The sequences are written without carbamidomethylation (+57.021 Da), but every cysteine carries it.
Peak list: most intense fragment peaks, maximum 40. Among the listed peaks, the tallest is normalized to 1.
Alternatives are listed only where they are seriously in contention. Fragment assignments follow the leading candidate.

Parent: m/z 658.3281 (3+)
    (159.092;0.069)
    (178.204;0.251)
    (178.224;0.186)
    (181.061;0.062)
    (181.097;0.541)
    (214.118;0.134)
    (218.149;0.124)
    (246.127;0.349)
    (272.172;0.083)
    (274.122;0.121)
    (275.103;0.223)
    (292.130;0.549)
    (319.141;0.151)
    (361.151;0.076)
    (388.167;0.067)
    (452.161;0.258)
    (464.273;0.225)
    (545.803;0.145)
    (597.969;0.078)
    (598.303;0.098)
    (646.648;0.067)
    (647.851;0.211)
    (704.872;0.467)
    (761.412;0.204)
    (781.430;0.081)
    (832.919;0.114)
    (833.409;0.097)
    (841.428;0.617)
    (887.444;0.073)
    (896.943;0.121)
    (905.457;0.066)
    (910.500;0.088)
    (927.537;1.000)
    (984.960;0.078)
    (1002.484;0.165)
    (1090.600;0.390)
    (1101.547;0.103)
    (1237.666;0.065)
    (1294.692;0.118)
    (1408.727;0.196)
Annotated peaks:
218.149 → y2
927.537 → y9
464.273 → y9 2+
1090.600 → y10
545.803 → y10 2+
1237.666 → y11
1294.692 → y12
647.851 → y12 2+
1408.727 → y13
704.872 → y13 2+
761.412 → y14 2+
841.428 → y15 2+
905.457 → y16 2+
292.130 → b2
452.161 → b3
832.919 → y15-NH3 2+
896.943 → y16-NH3 2+
274.122 → b2-H2O
275.103 → b2-NH3
319.141 → int(NGF)
388.167 → int(CIN)
Assignment: YQCINGFYPATRGNIAK
Conf.: 0.99
Molecular formula: C88H133N25O25S
Precursor mass error: -0.0 ppm
Stretches of unproven order: P9-I15, A16-K17

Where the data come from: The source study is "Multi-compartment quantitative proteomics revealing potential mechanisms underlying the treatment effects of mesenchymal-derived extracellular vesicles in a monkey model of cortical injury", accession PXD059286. The sample under study is from Macaca mulatta. Sample conditions: material: depleted plasma; health: cortical injury of primary motor cortex; time: 14 days after injury (before second infusion). Digested with trypsin. Fragmentation: HCD; instrument: Orbitrap Fusion Lumos.